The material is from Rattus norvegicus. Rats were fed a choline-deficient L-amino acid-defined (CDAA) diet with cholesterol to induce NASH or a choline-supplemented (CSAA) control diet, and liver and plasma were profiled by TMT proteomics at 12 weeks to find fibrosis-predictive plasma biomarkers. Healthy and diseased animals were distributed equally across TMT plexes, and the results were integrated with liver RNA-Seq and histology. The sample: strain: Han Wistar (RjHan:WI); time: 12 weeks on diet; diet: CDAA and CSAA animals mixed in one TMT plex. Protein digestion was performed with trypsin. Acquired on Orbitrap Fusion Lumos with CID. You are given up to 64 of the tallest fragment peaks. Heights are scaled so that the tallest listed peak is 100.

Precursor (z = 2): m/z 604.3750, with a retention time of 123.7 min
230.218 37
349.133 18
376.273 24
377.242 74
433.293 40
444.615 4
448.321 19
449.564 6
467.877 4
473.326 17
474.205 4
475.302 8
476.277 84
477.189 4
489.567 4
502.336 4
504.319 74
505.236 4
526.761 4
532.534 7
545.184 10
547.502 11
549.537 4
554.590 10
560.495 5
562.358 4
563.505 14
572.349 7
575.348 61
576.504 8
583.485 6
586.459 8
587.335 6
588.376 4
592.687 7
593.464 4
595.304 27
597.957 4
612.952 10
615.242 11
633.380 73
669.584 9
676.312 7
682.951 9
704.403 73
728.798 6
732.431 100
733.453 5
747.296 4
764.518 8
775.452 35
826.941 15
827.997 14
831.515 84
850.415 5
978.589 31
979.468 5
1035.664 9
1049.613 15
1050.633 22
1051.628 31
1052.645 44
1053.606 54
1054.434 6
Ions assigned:
| m/z | ion |
|---|---|
| 376.273 | y1 |
| 433.293 | y2 |
| 504.319 | y3 |
| 633.380 | y4 |
| 732.431 | y5 |
| 831.515 | y6 |
| 377.242 | b1 |
| 704.403 | b4 |
| 775.452 | b5 |
| 448.321 | a2 |
Top hit: (tmt)-FVVEAGK(tmt), probability 99%
PTMs: a TMT 6/10/11-plex tag on the N-terminus and a TMT 6/10/11-plex tag on K7
Precursor error: -1.9 ppm
Intensity explained: 45%
Backbone bonds with an ion: 6 of 6
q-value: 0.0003
Precursor neutral mass: 1206.735 Da
Order not shown by the fragments: none